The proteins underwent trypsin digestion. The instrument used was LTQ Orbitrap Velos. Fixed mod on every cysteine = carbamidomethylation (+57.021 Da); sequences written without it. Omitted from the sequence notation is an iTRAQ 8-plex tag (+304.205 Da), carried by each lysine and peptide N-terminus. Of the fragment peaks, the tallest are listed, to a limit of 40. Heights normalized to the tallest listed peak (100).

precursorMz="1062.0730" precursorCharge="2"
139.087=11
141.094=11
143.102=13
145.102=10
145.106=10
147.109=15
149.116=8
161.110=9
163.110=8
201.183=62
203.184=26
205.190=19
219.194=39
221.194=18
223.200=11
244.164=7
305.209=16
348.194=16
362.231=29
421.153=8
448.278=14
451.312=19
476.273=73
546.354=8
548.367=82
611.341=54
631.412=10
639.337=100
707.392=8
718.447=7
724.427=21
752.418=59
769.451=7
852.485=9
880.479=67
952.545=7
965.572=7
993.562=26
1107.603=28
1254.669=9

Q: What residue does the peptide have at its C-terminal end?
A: K = lysine.

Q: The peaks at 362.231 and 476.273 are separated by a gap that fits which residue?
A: The gap equals 114.042 and corresponds to asparagine (N), which has a residue mass of 114.043.

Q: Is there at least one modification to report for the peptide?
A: Yes. Present: oxidation on M11.

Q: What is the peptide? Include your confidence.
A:
  GNYIQLNFSSM(ox)PK - 99%

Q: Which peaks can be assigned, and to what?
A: [(305.209, "intact tag"), (362.231, "b1"), (448.278, "a2"), (451.312, "y1"), (476.273, "b2"), (548.367, "y2"), (611.341, "a3"), (639.337, "b3"), (724.427, "a4"), (752.418, "b4"), (852.485, "a5"), (880.479, "b5"), (993.562, "b6"), (1107.603, "b7"), (1254.669, "b8")]